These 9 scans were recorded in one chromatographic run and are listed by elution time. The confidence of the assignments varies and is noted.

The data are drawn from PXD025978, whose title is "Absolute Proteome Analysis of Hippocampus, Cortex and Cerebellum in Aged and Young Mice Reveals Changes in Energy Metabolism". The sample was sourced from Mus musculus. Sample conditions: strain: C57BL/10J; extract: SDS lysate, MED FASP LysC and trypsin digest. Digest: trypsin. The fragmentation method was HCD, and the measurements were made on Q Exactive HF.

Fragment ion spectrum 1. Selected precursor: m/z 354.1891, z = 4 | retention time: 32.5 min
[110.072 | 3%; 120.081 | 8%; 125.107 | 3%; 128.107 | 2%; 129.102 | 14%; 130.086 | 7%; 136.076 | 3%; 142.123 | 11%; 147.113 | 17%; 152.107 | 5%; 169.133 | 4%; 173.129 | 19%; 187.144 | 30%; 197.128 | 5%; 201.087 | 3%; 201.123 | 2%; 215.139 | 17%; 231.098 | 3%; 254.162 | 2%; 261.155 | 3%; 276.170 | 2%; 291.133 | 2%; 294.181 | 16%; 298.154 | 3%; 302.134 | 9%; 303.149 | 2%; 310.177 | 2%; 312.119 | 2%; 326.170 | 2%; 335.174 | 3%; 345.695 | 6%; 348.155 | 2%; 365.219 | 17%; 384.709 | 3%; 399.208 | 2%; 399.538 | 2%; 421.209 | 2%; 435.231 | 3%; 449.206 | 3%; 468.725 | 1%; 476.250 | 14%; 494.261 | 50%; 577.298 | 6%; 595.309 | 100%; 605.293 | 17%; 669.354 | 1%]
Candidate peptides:
1. SIQCLTVHRN[Deamidated]GGK, probability 0.75
2. none of these, probability 0.25
Fragment assignments:
* 173.129 = a2
* 147.113 = y1
* 129.102 = y1-H2O
* 130.086 = y1-NH3
* 577.298 = b10^2
* 335.174 = y6^2
* 110.072 = Imm-H
* 435.231 = y8^2
* 384.709 = y7^2
* 261.155 = y3
* 201.123 = b2

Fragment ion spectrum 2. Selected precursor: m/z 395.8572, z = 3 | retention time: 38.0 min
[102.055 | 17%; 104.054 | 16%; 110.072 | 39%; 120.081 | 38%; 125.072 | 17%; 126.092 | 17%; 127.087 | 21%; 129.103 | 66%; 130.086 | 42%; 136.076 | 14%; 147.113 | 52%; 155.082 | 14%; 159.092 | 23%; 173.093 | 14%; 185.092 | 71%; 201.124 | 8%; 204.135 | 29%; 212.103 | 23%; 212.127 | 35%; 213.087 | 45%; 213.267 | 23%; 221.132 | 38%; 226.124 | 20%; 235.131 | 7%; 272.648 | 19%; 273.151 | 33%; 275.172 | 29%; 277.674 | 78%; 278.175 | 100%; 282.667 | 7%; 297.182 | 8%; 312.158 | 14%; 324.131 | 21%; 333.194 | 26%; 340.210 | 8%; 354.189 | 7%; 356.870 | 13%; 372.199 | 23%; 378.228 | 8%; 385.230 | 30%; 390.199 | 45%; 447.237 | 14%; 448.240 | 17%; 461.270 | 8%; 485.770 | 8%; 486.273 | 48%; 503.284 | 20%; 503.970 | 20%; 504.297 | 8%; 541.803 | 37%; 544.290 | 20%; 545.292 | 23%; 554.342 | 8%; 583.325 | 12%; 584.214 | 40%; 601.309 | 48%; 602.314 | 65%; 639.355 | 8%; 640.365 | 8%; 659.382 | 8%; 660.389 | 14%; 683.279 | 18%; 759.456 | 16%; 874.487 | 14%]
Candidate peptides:
1. AN[Deamidated]HMEVLDAGK, probability 0.95
Modified residues: deamidation on N2
Molecular formula: C49H80N14O18S
Precursor error: +0.2 ppm
Share of listed intensity explained: 26%
Order not shown by the fragments: A1-H3, M4-E5
Fragment assignments:
* 129.103 = y1-H2O
* 147.113 = y1
* 390.199 = y4
* 130.086 = y1-NH3
* 584.214 = b5
* 110.072 = Imm-H
* 275.172 = y3
* 204.135 = y2
* 324.131 = b3
* 503.284 = y5
* 683.279 = b6
* 102.055 = Imm-E
* 104.054 = Imm-M

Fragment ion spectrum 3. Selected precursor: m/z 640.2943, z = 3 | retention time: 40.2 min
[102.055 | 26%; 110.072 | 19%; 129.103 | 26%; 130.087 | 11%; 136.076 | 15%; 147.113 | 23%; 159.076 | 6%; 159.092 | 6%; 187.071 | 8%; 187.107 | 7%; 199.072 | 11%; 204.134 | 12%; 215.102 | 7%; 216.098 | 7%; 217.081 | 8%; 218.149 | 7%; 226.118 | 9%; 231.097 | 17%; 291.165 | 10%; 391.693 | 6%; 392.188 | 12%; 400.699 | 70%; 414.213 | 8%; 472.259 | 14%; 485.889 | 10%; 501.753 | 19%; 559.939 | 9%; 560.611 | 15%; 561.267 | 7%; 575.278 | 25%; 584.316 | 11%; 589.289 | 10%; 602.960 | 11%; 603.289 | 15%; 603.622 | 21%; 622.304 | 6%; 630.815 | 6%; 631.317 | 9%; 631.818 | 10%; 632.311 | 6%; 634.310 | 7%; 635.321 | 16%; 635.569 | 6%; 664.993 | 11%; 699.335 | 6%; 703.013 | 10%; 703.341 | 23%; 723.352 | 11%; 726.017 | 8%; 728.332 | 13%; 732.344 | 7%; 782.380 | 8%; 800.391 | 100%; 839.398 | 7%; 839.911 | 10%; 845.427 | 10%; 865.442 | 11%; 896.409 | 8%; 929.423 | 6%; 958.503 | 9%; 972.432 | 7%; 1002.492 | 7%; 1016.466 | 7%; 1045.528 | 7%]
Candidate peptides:
1. VDNSSLTGESEPQTRSPD, probability 0.90
Modified residues: none
Molecular formula: C76H123N23O35
Precursor error: +3.1 ppm
Share of listed intensity explained: 38%
Peptide ends: one end was not made by the enzyme
Order not shown by the fragments: V1-D2, N3-E9, T14-S16, P17-D18
Fragment assignments:
* 800.391 = y7
* 400.699 = y7^2
* 102.055 = Imm-E
* 575.278 = y5
* 703.341 = y6
* 231.097 = y2
* 392.188 = y7-NH3^2
* 782.380 = y7-H2O
* 215.102 = b2
* 187.107 = a2
* 972.432 = b10-H2O
* 1016.466 = y9
* 699.335 = b7-H2O
* 929.423 = y8
* 391.693 = y7-H2O^2

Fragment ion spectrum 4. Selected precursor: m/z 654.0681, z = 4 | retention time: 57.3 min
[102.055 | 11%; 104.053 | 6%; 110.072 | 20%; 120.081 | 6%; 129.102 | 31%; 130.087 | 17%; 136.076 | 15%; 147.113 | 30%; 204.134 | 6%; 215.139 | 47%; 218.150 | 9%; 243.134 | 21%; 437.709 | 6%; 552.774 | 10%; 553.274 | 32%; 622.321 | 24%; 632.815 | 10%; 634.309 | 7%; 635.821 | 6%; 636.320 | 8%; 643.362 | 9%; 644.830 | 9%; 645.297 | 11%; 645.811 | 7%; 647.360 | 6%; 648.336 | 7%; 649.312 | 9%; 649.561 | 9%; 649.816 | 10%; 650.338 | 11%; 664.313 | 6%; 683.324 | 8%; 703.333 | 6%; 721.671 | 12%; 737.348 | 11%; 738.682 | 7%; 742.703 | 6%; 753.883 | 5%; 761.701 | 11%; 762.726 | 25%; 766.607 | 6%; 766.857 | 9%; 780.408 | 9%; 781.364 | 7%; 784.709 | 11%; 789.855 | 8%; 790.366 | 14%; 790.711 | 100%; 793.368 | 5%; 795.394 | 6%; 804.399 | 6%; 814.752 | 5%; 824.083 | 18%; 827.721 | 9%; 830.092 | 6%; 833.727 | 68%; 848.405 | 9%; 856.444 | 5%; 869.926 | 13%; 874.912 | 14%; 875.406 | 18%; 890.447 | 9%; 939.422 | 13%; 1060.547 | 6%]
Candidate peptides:
1. LESSVSERISRFDTMHDGPSYAK selected as M+1, probability 0.99
Modified residues: none
Molecular formula: C111H174N32O39S
Share of listed intensity explained: 57%
Order not shown by the fragments: S4-D13, P19-Y21
Fragment assignments:
* 790.711 = y21^3
* 833.727 = y22^3
* 215.139 = a2
* 129.102 = y1-H2O
* 147.113 = y1
* 622.321 = y6
* 243.134 = b2
* 110.072 = Imm-H
* 130.087 = y1-NH3
* 136.076 = Imm-Y
* 869.926 = b15^2
* 761.701 = y20^3
* 737.348 = y7
* 102.055 = Imm-E
* 649.816 = p-NH3^4+i
* 649.561 = p-NH3^4
* 218.150 = y2
* 649.312 = p-H2O^4
* 683.324 = b18^3
* 664.313 = b17^3
* 804.399 = b14^2
* 104.053 = Imm-M
* 795.394 = b14-H2O^2
* 437.709 = y8^2
* 120.081 = Imm-F
* 753.883 = b13^2

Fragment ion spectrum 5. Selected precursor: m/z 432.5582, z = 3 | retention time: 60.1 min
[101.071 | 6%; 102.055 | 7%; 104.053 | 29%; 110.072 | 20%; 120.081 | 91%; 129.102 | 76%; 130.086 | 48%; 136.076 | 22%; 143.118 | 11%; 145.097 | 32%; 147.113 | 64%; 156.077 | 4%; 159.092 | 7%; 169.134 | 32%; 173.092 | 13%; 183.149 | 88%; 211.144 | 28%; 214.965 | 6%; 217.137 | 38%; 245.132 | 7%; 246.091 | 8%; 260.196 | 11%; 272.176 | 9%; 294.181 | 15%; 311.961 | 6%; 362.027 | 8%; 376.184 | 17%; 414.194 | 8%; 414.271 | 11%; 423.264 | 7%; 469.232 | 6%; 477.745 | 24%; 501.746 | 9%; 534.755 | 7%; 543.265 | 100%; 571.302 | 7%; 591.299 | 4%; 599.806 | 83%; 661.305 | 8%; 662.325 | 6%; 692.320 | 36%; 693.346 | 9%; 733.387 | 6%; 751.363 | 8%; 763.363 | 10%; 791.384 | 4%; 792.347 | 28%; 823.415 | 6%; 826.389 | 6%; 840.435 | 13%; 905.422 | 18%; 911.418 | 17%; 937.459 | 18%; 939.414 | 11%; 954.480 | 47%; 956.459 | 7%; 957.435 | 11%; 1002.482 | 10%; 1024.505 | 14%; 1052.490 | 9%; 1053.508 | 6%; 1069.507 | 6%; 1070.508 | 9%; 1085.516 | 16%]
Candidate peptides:
1. PLMNFRENFK, probability 0.99
Modified residues: none
Molecular formula: C59H90N16O15S
Precursor error: +2.7 ppm
Share of listed intensity explained: 64%
Order not shown by the fragments: F5-N8
Fragment assignments:
* 543.265 = y8^2
* 120.081 = Imm-F
* 183.149 = a2
* 599.806 = y9^2
* 129.102 = y1-H2O
* 147.113 = y1
* 130.086 = y1-NH3
* 954.480 = y7
* 217.137 = internal LM-CO
* 104.053 = Imm-M
* 211.144 = b2
* 477.745 = y7^2
* 937.459 = y7-NH3
* 1085.516 = y8
* 294.181 = y2
* 840.435 = y6
* 1002.482 = b8
* 501.746 = b8^2
* 246.091 = internal MN
* 245.132 = internal LM
* 534.755 = y8-NH3^2
* 102.055 = Imm-E
* 823.415 = y6-NH3
* 469.232 = y7-NH3^2
* 591.299 = y9-NH3^2

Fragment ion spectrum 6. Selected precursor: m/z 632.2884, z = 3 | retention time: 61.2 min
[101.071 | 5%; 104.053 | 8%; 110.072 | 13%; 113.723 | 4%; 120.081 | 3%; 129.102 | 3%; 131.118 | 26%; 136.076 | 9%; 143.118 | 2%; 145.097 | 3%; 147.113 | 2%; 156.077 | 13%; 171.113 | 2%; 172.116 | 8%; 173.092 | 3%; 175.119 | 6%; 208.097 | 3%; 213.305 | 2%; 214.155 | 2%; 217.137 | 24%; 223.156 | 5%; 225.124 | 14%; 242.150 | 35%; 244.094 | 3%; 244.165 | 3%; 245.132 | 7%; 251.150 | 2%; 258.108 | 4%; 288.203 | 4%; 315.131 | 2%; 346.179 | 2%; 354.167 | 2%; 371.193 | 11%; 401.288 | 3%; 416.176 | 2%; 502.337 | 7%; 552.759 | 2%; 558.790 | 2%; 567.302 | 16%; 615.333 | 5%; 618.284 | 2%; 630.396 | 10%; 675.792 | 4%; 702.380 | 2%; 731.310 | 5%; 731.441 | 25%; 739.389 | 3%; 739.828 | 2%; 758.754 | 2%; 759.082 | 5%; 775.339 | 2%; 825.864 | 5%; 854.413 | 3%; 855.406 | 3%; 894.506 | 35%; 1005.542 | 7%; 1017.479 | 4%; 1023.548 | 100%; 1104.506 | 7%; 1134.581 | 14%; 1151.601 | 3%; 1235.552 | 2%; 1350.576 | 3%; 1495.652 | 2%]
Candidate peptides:
1. MLTAQDMSYDEARNLH, probability 0.99
Modified residues: none
Molecular formula: C78H123N23O28S2
Precursor error: +4.4 ppm
Share of listed intensity explained: 25%
Peptide ends: one end was not made by the enzyme
Order not shown by the fragments: M1-L2, E11-L15
Fragment assignments:
* 217.137 = a2
* 156.077 = y1
* 110.072 = Imm-H
* 136.076 = Imm-Y
* 104.053 = Imm-M
* 245.132 = b2
* 1104.506 = y9
* 101.071 = Imm-Q
* 825.864 = y14^2
* 731.310 = y12-NH3^2
* 1017.479 = y8
* 675.792 = y11^2
* 854.413 = y7
* 739.389 = y6
* 1350.576 = y11
* 739.828 = y12^2
* 775.339 = y13^2
* 251.150 = y2-H2O
* 346.179 = b3
* 552.759 = y9^2
* 618.284 = y10^2
* 1235.552 = y10
* 315.131 = internal AQD
* 416.176 = internal TAQD

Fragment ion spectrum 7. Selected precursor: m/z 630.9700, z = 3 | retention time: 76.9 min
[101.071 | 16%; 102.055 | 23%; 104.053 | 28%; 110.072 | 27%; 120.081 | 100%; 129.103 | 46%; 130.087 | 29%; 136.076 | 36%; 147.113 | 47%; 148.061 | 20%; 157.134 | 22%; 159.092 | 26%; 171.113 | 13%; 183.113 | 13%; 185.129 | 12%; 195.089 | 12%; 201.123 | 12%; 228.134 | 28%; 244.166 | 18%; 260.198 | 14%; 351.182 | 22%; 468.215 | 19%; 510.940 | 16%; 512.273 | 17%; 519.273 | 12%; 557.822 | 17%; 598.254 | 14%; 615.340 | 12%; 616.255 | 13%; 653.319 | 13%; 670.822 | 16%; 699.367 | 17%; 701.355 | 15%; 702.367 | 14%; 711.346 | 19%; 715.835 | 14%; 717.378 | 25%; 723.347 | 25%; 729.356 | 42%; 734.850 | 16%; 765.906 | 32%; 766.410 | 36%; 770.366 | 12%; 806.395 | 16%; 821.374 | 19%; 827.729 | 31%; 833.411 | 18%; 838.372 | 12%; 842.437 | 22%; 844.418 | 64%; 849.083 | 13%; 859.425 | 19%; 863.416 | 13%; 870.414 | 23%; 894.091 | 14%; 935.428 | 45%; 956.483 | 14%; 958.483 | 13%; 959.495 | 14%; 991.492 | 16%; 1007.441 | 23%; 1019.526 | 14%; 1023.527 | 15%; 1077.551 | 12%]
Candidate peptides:
1. EN[Deamidated]RQSIINPDWNFEK, probability 0.90
2. ENRQ[Deamidated]SIINPDWNFEK, probability 0.10
Modified residues: deamidation on N2
Molecular formula: C83H123N23O28
Precursor error: -1.4 ppm
Share of listed intensity explained: 38%
Order not shown by the fragments: E1-I6, W11-N12, F13-E14
Fragment assignments, taking the likeliest candidate:
* 120.081 = Imm-F
* 147.113 = y1
* 129.103 = y1-H2O
* 935.428 = y7
* 729.356 = b6
* 130.087 = y1-NH3
* 159.092 = Imm-W
* 723.347 = y5
* 102.055 = a1
* 842.437 = b7
* 468.215 = y7^2
* 711.346 = b6-H2O
* 734.850 = b12^2
* 101.071 = Imm-Q
* 701.355 = a6
* 956.483 = b8
* 598.254 = b5-H2O
* 838.372 = y6

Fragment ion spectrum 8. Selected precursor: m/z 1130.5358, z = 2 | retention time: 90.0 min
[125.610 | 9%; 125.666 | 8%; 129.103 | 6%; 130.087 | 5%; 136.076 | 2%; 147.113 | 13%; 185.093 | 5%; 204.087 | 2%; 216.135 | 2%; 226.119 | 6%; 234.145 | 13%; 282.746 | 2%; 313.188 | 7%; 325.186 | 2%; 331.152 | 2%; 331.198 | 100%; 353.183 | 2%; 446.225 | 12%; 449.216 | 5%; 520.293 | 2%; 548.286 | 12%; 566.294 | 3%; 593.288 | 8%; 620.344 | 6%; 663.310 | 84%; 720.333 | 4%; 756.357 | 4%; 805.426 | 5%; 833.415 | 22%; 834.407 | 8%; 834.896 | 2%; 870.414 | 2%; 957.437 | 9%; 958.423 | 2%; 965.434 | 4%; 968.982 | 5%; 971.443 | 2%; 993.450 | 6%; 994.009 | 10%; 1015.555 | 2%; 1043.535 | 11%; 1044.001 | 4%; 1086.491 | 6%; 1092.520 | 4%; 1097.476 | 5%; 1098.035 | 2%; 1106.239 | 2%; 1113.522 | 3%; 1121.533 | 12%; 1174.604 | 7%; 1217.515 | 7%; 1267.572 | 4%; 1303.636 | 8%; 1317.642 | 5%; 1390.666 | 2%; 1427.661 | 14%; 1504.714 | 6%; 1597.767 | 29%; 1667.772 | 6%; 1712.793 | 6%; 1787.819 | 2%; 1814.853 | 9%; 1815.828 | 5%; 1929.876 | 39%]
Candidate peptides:
1. YREVN[Deamidated]GLPIMESNYFDPSK, probability 0.99
Modified residues: deamidation on N5
Molecular formula: C101H150N24O33S
Precursor error: +2.3 ppm
Share of listed intensity explained: 80%
Order not shown by the fragments: Y1-E3, P8-I9
Fragment assignments:
* 331.198 = y3
* 663.310 = b5
* 1929.876 = b16
* 1597.767 = y14
* 833.415 = b7
* 1427.661 = y12
* 147.113 = y1
* 234.145 = y2
* 1121.533 = p-H2O^2
* 446.225 = y4
* 548.286 = b4
* 957.437 = y8
* 1814.853 = b15
* 1303.636 = b11
* 593.288 = y5
* 313.188 = y3-H2O
* 1174.604 = b10
* 1217.515 = y10
* 1086.491 = y9
* 129.103 = y1-H2O
* 1712.793 = y15
* 1504.714 = b13
* 1667.772 = b14
* 805.426 = a7
* 185.093 = internal PS
* 130.087 = y1-NH3
* 449.216 = b3
* 965.434 = b16^2
* 756.357 = y6
* 720.333 = b6
* 520.293 = a4
* 216.135 = y2-H2O
* 136.076 = Imm-Y
* 870.414 = y7
* 1390.666 = b12

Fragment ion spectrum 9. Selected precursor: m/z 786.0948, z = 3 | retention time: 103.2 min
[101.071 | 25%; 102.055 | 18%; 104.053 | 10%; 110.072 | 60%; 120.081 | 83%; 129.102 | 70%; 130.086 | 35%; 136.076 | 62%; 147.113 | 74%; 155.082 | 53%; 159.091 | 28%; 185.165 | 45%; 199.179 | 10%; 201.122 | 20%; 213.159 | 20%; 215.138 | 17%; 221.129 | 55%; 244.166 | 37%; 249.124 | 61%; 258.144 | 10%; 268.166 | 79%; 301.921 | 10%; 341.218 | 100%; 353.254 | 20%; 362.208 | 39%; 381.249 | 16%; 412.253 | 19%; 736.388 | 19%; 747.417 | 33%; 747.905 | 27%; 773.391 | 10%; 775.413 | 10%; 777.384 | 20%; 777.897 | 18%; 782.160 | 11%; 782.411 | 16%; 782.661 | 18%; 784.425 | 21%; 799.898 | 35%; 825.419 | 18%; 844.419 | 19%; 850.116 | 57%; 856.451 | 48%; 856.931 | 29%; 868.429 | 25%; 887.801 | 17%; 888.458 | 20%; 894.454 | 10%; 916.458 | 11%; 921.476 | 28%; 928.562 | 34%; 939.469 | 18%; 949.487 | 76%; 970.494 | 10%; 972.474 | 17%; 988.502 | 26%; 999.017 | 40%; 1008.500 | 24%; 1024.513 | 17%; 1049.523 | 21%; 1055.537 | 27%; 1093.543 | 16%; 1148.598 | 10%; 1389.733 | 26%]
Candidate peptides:
1. PGLIGNANMVGLANLHAMGIAPPK, probability 0.90
Modified residues: none
Molecular formula: C104H174N30O28S2
Precursor error: +3.0 ppm
Share of listed intensity explained: 39%
Order not shown by the fragments: P1-G2, G5-M9, V10-G11, L12-H16, A17-G19
Fragment assignments:
* 341.218 = y3
* 268.166 = b3
* 949.487 = b10-H2O
* 147.113 = y1
* 129.102 = y1-H2O
* 110.072 = Imm-H
* 155.082 = b2
* 244.166 = y2
* 130.086 = y1-NH3
* 988.502 = y20^2
* 868.429 = b9
* 784.425 = y8
* 353.254 = a4
* 412.253 = y4
* 1024.513 = b11
* 381.249 = b4
* 916.458 = b19^2
* 104.053 = Imm-M
* 894.454 = y18-NH3^2